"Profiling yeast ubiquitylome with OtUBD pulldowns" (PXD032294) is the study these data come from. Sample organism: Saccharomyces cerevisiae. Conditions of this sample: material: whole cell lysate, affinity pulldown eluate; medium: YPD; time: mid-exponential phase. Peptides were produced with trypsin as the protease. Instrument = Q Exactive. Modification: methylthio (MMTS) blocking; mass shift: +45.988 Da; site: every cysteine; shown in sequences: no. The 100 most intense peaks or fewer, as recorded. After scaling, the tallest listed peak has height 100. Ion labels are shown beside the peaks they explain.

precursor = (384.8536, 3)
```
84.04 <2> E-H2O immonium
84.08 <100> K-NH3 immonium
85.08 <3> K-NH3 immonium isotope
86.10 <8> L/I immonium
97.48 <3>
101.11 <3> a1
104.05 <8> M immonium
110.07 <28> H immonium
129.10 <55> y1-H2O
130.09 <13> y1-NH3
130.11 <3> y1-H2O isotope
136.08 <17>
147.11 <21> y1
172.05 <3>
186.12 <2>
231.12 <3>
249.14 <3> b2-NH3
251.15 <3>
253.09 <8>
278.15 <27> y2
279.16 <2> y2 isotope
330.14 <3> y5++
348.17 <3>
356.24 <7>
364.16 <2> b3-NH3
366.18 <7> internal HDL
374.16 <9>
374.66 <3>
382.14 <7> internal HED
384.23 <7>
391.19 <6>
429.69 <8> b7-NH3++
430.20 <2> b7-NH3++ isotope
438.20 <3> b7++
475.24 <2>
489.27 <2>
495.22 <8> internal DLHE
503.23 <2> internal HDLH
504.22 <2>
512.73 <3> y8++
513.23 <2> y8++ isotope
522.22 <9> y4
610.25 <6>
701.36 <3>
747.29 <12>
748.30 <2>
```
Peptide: KHDLHEDMK - almost certain, 99%
Modifications: none
Monoisotopic mass: 1151.5393 Da
Matched intensity: 76%
Protein match: ATP-dependent RNA helicase DOB1 (MTR4, P47047)
Protein positions: 856-864
Protein's organism: Saccharomyces cerevisiae
Neutral mass: 1151.539 Da